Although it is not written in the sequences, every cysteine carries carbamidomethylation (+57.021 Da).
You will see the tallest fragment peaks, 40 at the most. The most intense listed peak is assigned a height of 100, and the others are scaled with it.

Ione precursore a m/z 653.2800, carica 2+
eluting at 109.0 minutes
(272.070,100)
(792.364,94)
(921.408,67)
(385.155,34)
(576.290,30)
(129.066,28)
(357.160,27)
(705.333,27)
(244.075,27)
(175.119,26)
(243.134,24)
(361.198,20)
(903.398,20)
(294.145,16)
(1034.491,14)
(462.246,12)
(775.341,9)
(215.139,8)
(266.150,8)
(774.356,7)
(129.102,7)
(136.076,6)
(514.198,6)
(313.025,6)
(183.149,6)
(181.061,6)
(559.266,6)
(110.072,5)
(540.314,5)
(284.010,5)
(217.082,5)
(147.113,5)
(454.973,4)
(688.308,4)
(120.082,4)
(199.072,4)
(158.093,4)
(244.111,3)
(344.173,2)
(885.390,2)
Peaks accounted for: 175.119 = y1 +R | 361.198 = y2 +W | 462.246 = y3 +T | 576.290 = y4 +N | 705.333 = y5 +E | 792.364 = y6 +S | 921.408 = y7 +E | 1034.491 = y8 +I | 272.070 = b2 +(-17.03)-QC | 385.155 = b3 +I | 514.198 = b4 +E | 158.093 = y1-NH3 | 344.173 = y2-NH3 | 559.266 = y4-NH3 | 688.308 = y5-NH3 | 774.356 = y6-H2O | 775.341 = y6-NH3 | 903.398 = y7-H2O | 244.075 = a2 | 357.160 = a3 | 199.072 = internal-ES-H2O | 215.139 = internal-IE-CO | 217.082 = internal-ES | 243.134 = internal-IE
Suggested sequence: (-17.03)-QCIESENTWR [firm]
Mods: cyclisation to pyroglutamate on the N-terminus | Monoisotopic mass: 1304.5456 Da | Precursor error: -0.1 ppm | Protein match: E3 ubiquitin-protein ligase HECTD1 (HECTD1, Q9ULT8) | Protein positions: 877-886 | Order taken from the database: Q1-C2

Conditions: The biological material was derived from Homo sapiens. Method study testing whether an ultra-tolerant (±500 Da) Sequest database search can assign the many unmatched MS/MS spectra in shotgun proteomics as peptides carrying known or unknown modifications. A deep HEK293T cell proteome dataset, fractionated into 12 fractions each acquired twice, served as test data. The sample: strain: HEK293T; material: cells; method: Q Exactive, data-dependent MS/MS. Proteolysis was carried out with trypsin. Note that fragmentation was by HCD.